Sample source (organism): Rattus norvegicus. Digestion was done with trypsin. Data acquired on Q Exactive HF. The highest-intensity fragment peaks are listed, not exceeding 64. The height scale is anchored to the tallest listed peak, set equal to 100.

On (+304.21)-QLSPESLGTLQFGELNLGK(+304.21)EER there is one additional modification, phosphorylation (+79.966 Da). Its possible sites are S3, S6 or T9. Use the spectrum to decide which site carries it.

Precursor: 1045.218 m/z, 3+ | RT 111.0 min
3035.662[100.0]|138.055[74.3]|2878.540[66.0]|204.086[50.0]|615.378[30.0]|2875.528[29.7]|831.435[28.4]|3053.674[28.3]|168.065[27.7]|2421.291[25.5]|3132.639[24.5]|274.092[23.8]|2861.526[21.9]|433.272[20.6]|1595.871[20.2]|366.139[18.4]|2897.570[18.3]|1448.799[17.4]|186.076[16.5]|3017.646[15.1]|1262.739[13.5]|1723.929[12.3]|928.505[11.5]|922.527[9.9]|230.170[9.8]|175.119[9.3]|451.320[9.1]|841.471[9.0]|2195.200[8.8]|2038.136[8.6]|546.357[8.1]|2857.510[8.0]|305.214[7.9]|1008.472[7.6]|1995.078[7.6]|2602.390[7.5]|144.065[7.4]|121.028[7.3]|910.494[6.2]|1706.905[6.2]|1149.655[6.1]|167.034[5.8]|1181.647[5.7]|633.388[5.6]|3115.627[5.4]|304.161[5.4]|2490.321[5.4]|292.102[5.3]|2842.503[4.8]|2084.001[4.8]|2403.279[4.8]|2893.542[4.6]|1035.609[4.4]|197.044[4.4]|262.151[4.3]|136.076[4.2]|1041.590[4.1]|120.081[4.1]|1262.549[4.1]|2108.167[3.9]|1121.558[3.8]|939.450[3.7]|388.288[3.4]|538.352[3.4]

Modification at S3 explains b5+ at 939.450, y17+ at 2195.200 and y19+ at 2421.291; modification at S6 does not. Ion evidence (y15+ at 1995.078, y17+ at 2195.200 and y19+ at 2421.291) fits S3, not T9. The site is S3, and the peptide is written (+304.21)-QLS(+79.97)PESLGTLQFGELNLGK(+304.21)EER.

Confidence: 99%
Marked peaks:
m/z 120.08: F immonium
m/z 175.12: y1+
m/z 304.16: y2+
m/z 305.21: intact tag
m/z 433.27: b1+
m/z 546.36: b2+
m/z 615.38: b3-H3PO4+
m/z 841.47: b5-H3PO4+
m/z 910.49: y13-NH3++
m/z 922.53: y5+
m/z 928.51: b6-H3PO4+
m/z 939.45: b5+
m/z 1008.47: b6-H2O+
m/z 1035.61: y6+
m/z 1041.59: b7-H3PO4+
m/z 1121.56: b7-H2O+
m/z 1149.66: y7+
m/z 1262.74: y8+
m/z 1448.80: y10+
m/z 1595.87: y11+
m/z 1706.91: y12-NH3+
m/z 1723.93: y12+
m/z 1995.08: y15+
m/z 2108.17: y16+
m/z 2195.20: y17+
m/z 2403.28: y19-H2O+
m/z 2421.29: y19+
m/z 2490.32: y20-H3PO4+